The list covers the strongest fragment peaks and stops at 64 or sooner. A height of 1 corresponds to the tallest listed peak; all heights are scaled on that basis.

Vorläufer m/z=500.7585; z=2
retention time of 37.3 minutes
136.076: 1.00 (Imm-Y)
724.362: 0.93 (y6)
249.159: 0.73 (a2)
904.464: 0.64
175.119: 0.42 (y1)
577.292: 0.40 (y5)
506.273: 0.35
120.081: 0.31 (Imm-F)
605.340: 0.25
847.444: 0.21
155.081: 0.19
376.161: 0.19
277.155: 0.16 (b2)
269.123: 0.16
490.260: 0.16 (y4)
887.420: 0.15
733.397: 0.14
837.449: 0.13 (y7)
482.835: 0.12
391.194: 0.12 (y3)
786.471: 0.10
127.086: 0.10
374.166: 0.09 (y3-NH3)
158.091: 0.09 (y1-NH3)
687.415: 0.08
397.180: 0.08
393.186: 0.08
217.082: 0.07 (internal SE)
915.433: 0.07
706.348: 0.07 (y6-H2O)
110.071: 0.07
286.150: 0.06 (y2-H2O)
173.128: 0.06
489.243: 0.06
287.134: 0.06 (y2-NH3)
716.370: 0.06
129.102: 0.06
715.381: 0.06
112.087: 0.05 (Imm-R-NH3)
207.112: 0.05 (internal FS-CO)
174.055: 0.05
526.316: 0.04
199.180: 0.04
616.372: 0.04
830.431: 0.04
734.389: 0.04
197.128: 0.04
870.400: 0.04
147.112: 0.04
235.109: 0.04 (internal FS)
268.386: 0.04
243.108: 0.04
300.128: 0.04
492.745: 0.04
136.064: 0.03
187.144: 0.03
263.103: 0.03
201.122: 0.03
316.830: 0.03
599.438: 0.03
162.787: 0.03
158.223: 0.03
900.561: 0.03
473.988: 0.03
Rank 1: YLFSVSER
Conf.: very high, 99%
Mods: none | Calculated mass: 999.5025 Da | Mass error: -0.1 ppm | Intensity explained: 54% | Cleavages seen: 6 of 7 | Precursor neutral mass: 999.502 Da | Order not shown by the fragments: S6-E7

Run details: Sample details: run type: standard. Fragmentation = HCD. Source: synthetic peptides.